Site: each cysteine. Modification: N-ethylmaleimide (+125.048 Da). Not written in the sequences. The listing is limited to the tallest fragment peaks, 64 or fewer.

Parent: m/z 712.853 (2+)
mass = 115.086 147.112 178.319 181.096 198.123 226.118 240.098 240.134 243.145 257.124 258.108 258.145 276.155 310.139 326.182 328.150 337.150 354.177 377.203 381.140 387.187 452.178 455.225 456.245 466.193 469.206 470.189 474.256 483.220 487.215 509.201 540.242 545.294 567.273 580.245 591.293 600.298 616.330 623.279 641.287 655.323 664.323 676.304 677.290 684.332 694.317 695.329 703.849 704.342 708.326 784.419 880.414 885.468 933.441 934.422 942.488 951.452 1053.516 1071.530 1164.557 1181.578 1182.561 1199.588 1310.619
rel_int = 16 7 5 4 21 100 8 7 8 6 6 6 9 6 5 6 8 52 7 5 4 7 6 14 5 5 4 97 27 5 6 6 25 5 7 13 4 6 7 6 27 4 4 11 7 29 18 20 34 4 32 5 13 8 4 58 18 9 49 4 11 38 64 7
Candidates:
1) PQQEGTAPAAPTEK	confident
PTMs: none; Elemental formula: C60H97N17O23; Monoisotopic mass: 1423.6943 Da; Matched intensity: 88%; Protein: Plasma membrane ATPase (FGENESH: predicted gene_4.96, A0A0K3C9M6); Protein positions: 36-49
Explained peaks:
ion	m/z
y1+	147.112
a2+	198.123
b2+	226.118
QE-H2O internal	240.098
APA internal	240.134
QQ internal	257.124
QE internal	258.108
y2-H2O+	258.145
y2+	276.155
PTE-H2O internal	310.139
a3+	326.182
PTE internal	328.150
b3-NH3+	337.150
b3+	354.177
y3+	377.203
a4+	455.225
y4-H2O+	456.245
b4-NH3+	466.193
y4+	474.256
b4+	483.220
b5+	540.242
y5+	545.294
PAAPTE internal	567.273
y12-H2O++	591.293
y12++	600.298
y6+	616.330
b6-H2O+	623.279
b6+	641.287
y13-H2O++	655.323
y13++	664.323
b7-H2O+	694.317
p-H2O++	703.849
p-NH3++	704.342
y8+	784.419
b9+	880.414
y9+	885.468
b10-H2O+	933.441
b10-NH3+	934.422
y10+	942.488
b10+	951.452
y11-H2O+	1053.516
y11+	1071.530
y12-H2O+	1181.578
y12-NH3+	1182.561
y12+	1199.588
y13-NH3+	1310.619

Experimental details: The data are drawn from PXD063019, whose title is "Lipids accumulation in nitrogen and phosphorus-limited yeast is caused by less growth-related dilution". Species listed for the study: Yarrowia lipolytica and Rhodotorula toruloides. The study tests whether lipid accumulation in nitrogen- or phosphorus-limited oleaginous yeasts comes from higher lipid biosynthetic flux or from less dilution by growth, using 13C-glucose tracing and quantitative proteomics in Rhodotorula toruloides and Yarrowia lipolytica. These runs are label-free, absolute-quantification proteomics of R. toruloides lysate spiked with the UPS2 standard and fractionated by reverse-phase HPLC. Experimental condition: strain: IFO0880; material: cells; method: label-free data-dependent acquisition, Orbitrap Fusion Lumos. Protease used: trypsin. Which fragmentation method? HCD.